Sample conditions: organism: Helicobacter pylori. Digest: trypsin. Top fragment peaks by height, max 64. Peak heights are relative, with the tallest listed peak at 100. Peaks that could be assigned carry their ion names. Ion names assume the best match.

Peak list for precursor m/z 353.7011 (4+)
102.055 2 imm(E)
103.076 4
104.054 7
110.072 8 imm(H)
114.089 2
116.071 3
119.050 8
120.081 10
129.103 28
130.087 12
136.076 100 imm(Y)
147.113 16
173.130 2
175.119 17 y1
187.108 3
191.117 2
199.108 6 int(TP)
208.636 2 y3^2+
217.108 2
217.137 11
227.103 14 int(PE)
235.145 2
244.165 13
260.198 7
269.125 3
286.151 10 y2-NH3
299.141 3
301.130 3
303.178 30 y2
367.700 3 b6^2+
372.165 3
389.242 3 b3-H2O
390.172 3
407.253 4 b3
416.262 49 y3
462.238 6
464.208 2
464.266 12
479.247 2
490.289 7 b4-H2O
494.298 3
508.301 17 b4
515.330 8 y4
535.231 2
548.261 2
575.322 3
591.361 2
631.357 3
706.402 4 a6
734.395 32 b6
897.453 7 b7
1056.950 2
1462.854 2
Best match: RHLTPEYVIQR
Match confidence: 0.50
Runners-up: RHITPEYVIQR, probability 0.50
Mass alone cannot separate the I and L versions.